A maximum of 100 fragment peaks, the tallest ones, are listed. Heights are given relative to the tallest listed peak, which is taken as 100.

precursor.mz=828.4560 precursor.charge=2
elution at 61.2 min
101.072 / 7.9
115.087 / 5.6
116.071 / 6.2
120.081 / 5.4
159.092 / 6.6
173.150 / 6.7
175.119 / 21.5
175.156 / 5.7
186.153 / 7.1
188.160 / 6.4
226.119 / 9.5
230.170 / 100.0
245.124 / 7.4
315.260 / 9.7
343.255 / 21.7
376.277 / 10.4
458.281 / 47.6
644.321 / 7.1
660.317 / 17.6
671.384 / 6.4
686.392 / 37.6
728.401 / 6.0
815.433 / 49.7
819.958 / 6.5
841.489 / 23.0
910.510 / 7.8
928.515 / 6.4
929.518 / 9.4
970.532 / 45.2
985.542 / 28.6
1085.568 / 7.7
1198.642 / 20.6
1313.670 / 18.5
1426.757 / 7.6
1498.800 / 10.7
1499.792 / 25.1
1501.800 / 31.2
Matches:
1) (tmt)-LN(deam)IDEIGPQALSR | firm, 99%
Modified residues: a TMT 6/10/11-plex tag on the N-terminus and deamidation on N2
Error: -7.1 ppm
Precursor neutral mass: 1654.897 Da
Interpreted peaks: Q immonium 101.07; y1 175.12; int(PQ) 226.12; intact tag 230.17; y2-NH3 245.12; a1 315.26; b1 343.26; b2 458.28; y6 671.38; b4 686.39; y7 728.40; b5 815.43; y8 841.49; b6-H2O 910.51; b6 928.52; y9 970.53; b7 985.54; y10 1085.57; y11 1198.64; y12 1313.67

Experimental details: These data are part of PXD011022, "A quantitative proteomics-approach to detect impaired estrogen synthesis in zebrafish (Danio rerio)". Source organism: Danio rerio. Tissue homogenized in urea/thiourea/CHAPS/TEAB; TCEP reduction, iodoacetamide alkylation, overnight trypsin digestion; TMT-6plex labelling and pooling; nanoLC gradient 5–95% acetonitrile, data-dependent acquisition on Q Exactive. Sample details: material: testis; time: 21 days exposure. Proteins were cut into peptides with trypsin. Which instrument? Q Exactive.